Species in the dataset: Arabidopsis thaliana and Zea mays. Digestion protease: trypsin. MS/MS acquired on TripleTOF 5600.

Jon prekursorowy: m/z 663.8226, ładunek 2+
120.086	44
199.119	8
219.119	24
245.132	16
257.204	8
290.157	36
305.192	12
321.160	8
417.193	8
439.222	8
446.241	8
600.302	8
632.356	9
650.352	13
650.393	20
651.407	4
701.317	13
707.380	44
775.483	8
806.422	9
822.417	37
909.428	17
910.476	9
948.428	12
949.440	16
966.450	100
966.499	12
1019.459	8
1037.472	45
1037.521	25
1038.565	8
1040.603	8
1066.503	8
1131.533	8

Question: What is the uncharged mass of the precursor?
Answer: Multiplying (m/z − 1.00728) by 2 gives a neutral mass of 1325.631 Da.

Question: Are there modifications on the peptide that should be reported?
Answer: No.

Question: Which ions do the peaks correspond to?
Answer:
mz,ion
305.192,y_3
650.352,y_6
707.380,y_7
822.417,y_8
909.428,y_9
966.450,y_10
1037.472,y_11
290.157,b_3
632.356,y_6-H2O
948.428,y_10-H2O
949.440,y_10-NH3
1019.459,y_11-H2O

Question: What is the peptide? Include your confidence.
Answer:
  AAFAGSDGPTFGTK, probability 0.99

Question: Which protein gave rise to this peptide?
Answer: 1-aminocyclopropane-1-carboxylate oxidase 1 (ACO1_0, A0A3L6EQH9, Zea mays), residues 150 to 163; the same sequence is also encoded elsewhere (other genes: 1).

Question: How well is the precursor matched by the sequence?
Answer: The theoretical value, m/z 663.8199, yields a relative error of +4.1 ppm.